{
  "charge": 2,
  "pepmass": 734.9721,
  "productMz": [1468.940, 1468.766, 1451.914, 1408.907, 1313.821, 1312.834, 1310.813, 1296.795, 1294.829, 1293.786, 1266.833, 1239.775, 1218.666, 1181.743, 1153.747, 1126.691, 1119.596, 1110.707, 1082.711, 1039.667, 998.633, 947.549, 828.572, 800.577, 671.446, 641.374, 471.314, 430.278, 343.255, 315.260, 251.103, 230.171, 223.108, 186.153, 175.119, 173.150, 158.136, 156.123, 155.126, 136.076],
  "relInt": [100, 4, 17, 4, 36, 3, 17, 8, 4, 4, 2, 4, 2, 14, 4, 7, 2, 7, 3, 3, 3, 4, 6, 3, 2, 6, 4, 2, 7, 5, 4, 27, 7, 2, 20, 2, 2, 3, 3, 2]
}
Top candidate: [TMT6plex]-LQK[TMT6plex]PNAAIR
Confidence: very strong
PTMs: a TMT 6/10/11-plex tag on the N-terminus and a TMT 6/10/11-plex tag on K3 | Cleavages seen: 7 of 8 | Measured neutral mass: 1467.930 Da
Annotation: parent = 1468.940, tag ion = 230.171, y1 = 175.119, b7 = 1181.743, b6 = 1110.707, b1 = 343.255, y8 = 1126.691, y6 = 641.374, b3 = 828.572, a1 = 315.260, b8 = 1294.829, b2 = 471.314, a7 = 1153.747, a6 = 1082.711, b5 = 1039.667, y7 = 998.633, a3 = 800.577, a8 = 1266.833, y4 = 430.278

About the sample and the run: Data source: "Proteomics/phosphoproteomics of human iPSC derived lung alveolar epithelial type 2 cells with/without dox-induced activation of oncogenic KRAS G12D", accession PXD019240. Derived from Homo sapiens. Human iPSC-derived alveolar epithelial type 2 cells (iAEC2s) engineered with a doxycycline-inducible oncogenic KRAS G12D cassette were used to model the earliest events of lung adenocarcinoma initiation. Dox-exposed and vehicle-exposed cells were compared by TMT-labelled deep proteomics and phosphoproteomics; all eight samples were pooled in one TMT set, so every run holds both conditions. Recorded for this sample: strain: iPSC line with NKX2-1 GFP and SFTPC tdTomato reporters; material: iPSC-derived alveolar epithelial type 2 cells; genotype: doxycycline-inducible KRAS G12D in AAVS1; extract: whole proteome; tmt mix: doxycycline vs vehicle. enzyme=trypsin. Spectra were acquired on Q Exactive HF-X. The software merged each recognised isotope cluster into one peak at charge 1.